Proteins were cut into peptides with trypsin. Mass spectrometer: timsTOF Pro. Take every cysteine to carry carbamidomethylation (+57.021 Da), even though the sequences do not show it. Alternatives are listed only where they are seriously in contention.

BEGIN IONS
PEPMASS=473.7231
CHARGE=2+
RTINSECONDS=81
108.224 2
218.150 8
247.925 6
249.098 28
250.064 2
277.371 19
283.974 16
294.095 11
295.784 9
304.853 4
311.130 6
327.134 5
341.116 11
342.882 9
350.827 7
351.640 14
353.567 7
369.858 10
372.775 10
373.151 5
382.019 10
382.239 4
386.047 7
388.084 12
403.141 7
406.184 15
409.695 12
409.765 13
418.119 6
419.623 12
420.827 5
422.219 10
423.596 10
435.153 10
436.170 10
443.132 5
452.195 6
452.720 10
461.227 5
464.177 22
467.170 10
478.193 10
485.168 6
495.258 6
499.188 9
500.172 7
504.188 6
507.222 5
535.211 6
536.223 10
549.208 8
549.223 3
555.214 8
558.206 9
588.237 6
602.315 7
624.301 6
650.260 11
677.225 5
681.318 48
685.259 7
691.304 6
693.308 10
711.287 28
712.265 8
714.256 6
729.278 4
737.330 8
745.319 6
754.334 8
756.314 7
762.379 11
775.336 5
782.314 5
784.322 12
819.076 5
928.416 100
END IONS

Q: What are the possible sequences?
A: QHGENYAK [0.99]

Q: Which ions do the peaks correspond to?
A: 218.150 -> y2, 249.098 -> b2-NH3, 409.695 -> y7 2+, 452.195 -> b4, 464.177 -> GENY internal, 478.193 -> ENYA internal, 495.258 -> y4, 549.208 -> b5-NH3, 624.301 -> y5, 681.318 -> y6, 711.287 -> b6-H2O, 712.265 -> b6-NH3, 782.314 -> b7-H2O

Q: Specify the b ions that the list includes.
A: b4.

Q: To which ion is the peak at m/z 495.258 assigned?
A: At m/z 495.258: y4, corresponding to the last 4 residues (NYAK), charge 1+.

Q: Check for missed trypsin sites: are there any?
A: None.

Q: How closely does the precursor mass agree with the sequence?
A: The theoretical value, m/z 473.7225, yields a relative error of +1.3 ppm.